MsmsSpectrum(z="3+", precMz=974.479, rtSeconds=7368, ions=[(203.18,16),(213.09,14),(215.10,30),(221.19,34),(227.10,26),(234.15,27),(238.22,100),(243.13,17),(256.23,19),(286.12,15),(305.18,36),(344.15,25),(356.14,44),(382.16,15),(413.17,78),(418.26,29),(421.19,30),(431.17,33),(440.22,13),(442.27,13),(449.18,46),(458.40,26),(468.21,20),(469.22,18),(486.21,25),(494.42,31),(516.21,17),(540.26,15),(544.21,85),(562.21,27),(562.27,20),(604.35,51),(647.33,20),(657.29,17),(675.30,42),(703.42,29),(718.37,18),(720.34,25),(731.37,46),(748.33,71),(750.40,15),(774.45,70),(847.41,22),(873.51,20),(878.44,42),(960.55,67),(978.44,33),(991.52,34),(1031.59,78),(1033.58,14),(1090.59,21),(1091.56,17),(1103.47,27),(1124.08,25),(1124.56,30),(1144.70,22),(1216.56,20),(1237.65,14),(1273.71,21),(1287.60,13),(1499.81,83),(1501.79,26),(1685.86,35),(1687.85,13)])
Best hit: DVESMIPMGYIGEPEEIASVAVWLASK [confident, 99%]
Share of listed intensity explained: 54% | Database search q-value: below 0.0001 | Protein match: Glucose-1-dehydrogenase (BATR1942_20675, A0ABM5M4J9) | Residues: 208-234 | Protein's organism: Bacillus atrophaeus | Order not shown by the fragments: D1-V2, P7-I11, G12-E13, P14-E15, E16-I17, S26-K27
Annotation: b_2 215.10, internal EP 227.10, y_2 234.15, internal EI 243.13, internal PMG 286.12, y_3 305.18, b_3 344.15, internal EPE 356.14, b_4-H2O 413.17, y_4 418.26, b_4 431.17, internal PMGY 449.18, internal PEEIA 540.26, b_5-H2O 544.21, b_5 562.21, y_5 604.35, b_6-H2O 657.29, b_6 675.30, y_6 703.42, y_14²⁺ 750.40, y_7 774.45, y_8 873.51, y_9 960.55, y_10 1031.59, y_21²⁺ 1124.08, y_12 1273.71, y_14 1499.81, y_16 1685.86

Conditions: The biological material was derived from Bacillus atrophaeus ATCC 9372. The sample: strain: ATCC 9372; material: spores; extract: SDS-PAGE single band, trypsin digest. Cleaved with trypsin. Instrument | Q Exactive HF.